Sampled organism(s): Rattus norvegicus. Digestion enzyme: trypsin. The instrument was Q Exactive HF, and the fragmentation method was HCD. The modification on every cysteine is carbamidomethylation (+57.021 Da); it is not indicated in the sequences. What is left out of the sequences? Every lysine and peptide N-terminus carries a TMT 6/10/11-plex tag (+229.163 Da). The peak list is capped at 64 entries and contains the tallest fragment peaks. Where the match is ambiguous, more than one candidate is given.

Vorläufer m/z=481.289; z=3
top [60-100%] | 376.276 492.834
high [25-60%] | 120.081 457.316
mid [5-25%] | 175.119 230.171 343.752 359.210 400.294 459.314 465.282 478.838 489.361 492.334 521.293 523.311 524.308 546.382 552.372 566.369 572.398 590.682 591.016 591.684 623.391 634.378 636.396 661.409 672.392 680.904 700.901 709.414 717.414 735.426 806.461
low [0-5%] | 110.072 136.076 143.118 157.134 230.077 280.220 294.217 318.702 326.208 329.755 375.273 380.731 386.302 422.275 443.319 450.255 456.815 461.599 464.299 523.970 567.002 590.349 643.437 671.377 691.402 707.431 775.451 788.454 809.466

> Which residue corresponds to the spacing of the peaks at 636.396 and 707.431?
With a residue mass of 71.037, alanine (A) matches the gap of 71.035.

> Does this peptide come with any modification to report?
Yes. To report: oxidation on M8.

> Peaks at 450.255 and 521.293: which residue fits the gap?
The observed gap, 71.038, agrees with the residue mass of alanine (A), 71.037.

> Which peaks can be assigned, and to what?
376.276 = y1 +K, 523.311 = y2 +M[+15.9949], 636.396 = y3 +I, 318.702 = y3^2+, 707.431 = y4 +A, 450.255 = b2 +GY, 521.293 = b3 +A, 634.378 = b4 +L, 735.426 = b5 +T, 806.461 = b6 +A, 459.314 = y2-CH4SO, 572.398 = y3-CH4SO, 643.437 = y4-CH4SO, 717.414 = b5-H2O, 788.454 = b6-H2O, 136.076 = immonium Y, 230.171 = whole tag

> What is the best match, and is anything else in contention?
GYALTAIM[+15.9949]K
Assignment confidence: fairly confident, 90%
Not ruled out: GYAITALM[+15.9949]K - doubtful, 10%
The I/L forms fit the peaks equally well.

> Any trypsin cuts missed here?
There are none.